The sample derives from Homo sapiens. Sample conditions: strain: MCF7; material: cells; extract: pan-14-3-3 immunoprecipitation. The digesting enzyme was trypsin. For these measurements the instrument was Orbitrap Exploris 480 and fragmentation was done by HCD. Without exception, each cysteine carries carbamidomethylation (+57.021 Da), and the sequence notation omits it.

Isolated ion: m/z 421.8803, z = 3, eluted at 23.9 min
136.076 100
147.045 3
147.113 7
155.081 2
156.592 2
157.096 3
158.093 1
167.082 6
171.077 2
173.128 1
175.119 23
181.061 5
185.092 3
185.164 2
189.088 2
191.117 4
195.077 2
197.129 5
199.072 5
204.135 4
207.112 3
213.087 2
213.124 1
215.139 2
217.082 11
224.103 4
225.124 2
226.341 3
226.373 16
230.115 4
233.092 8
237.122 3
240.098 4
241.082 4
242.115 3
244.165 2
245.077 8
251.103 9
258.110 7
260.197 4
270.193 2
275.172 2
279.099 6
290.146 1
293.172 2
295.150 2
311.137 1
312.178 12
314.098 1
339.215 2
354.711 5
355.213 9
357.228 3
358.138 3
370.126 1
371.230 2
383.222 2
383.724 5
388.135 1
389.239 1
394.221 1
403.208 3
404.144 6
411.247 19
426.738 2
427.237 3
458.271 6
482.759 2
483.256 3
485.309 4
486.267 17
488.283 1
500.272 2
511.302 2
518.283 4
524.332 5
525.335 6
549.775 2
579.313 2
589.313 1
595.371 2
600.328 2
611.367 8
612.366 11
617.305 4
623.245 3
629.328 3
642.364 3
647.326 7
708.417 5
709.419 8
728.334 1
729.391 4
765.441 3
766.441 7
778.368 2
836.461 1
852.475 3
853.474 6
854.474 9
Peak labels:
- 147.11: y1 +K
- 260.20: y2 +L
- 389.24: y3 +E
- 518.28: y4 +E
- 647.33: y5 +E
- 778.37: y6 +M
- 270.19: b2 +RI
- 357.23: b3 +S
- 486.27: b4 +E
- 617.31: b5 +M
- 371.23: y3-H2O
- 500.27: y4-H2O
- 339.22: b3-H2O
- 728.33: b6-H2O
- 458.27: a4
- 589.31: a5
Sequences that fit: {"RISEMEEELK": "high"}
Molecular formula: C52H90N14O20S; Calculated mass: 1262.6177 Da; Intensity explained: 13%; Bond coverage: 8 of 9; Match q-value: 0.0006; Order not fixed by the main ion series: R1-I2